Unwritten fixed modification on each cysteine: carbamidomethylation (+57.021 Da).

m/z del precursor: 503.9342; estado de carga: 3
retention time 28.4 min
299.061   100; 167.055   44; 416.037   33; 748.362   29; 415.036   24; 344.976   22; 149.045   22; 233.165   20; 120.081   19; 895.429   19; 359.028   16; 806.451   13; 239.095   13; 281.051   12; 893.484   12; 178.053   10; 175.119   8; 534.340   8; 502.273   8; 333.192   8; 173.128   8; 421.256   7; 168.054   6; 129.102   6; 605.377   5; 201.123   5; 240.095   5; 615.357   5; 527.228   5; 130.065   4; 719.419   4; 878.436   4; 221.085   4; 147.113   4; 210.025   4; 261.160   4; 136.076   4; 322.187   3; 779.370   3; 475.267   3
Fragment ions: 895.429: b8; 175.119: y1; 502.273: y4; 615.357: y5; 527.228: b4
Rank 1: HEM[+15.9949]LPASLIQAQR [0.90]
Modified residues: oxidation on M3; Cleavages seen: 4 of 12; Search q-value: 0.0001; From protein: 6-phosphogluconate dehydrogenase, decarboxylating (PGD, P52209)
Likely also present: LSSNALVFR (2+), giving 201.123: b2; 322.187: y2; 421.256: y3; 534.340: y4; 605.377: y5; 719.419: y6; 806.451: y7; 893.484: y8

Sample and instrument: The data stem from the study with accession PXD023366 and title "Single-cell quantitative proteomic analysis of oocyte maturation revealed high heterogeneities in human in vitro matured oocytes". The sample under study is from Homo sapiens. Conditions of this sample: material: oocyte (single cell); time: germinal vesicle stage; treatment: none (immature). Proteolysis: trypsin. Fragmentation: HCD; instrument: Q Exactive HF.